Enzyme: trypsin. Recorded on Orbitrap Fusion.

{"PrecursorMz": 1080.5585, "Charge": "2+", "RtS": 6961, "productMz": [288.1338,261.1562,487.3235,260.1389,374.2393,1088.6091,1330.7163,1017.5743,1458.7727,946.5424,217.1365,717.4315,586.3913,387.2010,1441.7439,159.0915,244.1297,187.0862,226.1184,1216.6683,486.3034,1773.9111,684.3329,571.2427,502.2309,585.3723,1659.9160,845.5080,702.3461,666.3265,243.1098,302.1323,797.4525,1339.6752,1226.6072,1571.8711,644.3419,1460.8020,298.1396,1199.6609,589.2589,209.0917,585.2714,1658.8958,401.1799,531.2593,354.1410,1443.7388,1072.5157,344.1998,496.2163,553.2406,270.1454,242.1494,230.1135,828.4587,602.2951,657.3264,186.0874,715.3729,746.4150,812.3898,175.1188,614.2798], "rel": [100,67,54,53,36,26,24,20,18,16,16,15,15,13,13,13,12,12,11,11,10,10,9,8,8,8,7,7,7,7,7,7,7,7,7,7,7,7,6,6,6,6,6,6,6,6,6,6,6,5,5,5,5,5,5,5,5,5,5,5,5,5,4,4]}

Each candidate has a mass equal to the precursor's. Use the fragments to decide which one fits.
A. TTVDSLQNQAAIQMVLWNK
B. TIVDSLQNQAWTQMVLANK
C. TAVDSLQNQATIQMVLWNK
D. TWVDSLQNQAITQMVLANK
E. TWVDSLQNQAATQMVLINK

Answer: E
Matched b and y ions per candidate: 1 for A, 2 for B, 3 for C, 15 for D and 20 for E.

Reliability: firm, 99%
Assignments:
159.0915 → imm W
230.1135 → int TQ
242.1494 → int LQ
243.1098 → int QN
244.1297 → y2-NH3+
260.1389 → a2+
261.1562 → y2+
288.1338 → b2+
302.1323 → int VDS
344.1998 → int MVL
374.2393 → y3+
387.2010 → b3+
401.1799 → int WVD
487.3235 → y4+
502.2309 → b4+
571.2427 → b5-H2O+
586.3913 → y5+
589.2589 → b5+
684.3329 → b6-H2O+
702.3461 → b6+
717.4315 → y6+
812.3898 → b7-H2O+
828.4587 → y7-NH3+
946.5424 → y8+
1017.5743 → y9+
1072.5157 → b9+
1088.6091 → y10+
1199.6609 → y11-NH3+
1216.6683 → y11+
1330.7163 → y12+
1441.7439 → y13-NH3+
1458.7727 → y13+
1571.8711 → y14+
1658.8958 → y15+
1773.9111 → y16+